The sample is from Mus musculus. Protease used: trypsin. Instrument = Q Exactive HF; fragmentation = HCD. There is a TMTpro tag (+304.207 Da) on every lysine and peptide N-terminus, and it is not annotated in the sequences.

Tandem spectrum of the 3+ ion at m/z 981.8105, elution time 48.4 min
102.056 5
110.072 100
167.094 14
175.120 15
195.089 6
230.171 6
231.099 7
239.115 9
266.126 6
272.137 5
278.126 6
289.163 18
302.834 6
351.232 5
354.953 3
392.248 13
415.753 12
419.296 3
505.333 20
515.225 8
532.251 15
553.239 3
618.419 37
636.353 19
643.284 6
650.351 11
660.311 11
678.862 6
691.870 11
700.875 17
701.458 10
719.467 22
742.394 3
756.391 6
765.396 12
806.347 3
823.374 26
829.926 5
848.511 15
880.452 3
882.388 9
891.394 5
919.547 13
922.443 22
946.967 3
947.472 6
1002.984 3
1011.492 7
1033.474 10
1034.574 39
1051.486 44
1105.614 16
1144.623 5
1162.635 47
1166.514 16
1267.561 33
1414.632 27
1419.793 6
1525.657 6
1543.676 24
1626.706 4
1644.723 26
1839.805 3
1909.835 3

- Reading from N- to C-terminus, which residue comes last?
  R (arginine).

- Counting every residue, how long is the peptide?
  Peptide length = 23 residues.

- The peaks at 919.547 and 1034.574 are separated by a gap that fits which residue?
  Gap: 115.027 | Match: aspartate (D) | Residue mass: 115.027

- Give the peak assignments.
  102.056  imm E
110.072  imm H
167.094  int(GH-CO)
175.120  y1
195.089  int(GH)
231.099  int(TE)
239.115  int(HT)
266.126  int(AGH)
272.137  y2-NH3
289.163  y2
392.248  b1
505.333  b2
515.225  y4-NH3
532.251  y4
618.419  b3
643.284  y5-NH3
650.351  b10²⁺
660.311  y5
691.870  b11-H2O²⁺
700.875  b11²⁺
701.458  b4-H2O
719.467  b4
756.391  b12-H2O²⁺
765.396  b12²⁺
806.347  y6-NH3
823.374  y6
829.926  b13-H2O²⁺
848.511  b5
880.452  b14-H2O²⁺
882.388  y14-H2O²⁺
891.394  y14²⁺
919.547  b6
922.443  y7
946.967  b15²⁺
947.472  b15²⁺ 13C
1011.492  b16²⁺
1033.474  y8-H2O
1034.574  b7
1051.486  y8
1105.614  b8
1144.623  b9-H2O
1162.635  b9
1166.514  y9
1267.561  y10
1414.632  y11
1525.657  y12-H2O
1543.676  y12
1626.706  y13-H2O
1644.723  y13
1909.835  y16

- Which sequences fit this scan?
  SLLTEADAGHTEFTDEVYQNENR
Posterior probability: 0.99